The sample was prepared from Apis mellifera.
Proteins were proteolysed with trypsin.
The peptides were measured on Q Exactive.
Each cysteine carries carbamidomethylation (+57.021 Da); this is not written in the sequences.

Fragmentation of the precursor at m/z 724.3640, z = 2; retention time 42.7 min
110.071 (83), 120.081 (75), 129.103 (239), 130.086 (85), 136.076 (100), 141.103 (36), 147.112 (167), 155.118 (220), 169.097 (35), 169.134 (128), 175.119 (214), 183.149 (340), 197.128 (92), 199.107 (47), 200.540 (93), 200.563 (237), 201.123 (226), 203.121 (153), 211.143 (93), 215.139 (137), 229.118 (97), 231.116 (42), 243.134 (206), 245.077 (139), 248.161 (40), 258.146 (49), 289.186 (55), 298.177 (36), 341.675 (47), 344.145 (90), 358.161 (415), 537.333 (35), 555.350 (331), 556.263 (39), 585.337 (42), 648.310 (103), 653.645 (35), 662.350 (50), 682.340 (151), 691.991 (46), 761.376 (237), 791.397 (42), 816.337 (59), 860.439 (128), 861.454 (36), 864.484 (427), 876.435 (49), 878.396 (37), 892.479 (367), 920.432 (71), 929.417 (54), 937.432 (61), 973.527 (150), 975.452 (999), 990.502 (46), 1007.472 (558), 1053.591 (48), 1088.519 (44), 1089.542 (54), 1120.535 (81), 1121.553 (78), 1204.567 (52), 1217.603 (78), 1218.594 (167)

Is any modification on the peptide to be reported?
No, none.

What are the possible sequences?
VMPLSEEEMIAAK (prob. 0.99)

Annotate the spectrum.
  147.112 y1
  289.186 y3
  662.350 y6
  791.397 y7
  920.432 y8
  1007.472 y9
  1120.535 y10
  1217.603 y11
  231.116 b2
  129.103 y1-H2O
  130.086 y1-NH3
  201.123 y2-NH3
  203.121 a2

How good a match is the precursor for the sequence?
Calc. m/z 724.3622, error +2.5 ppm.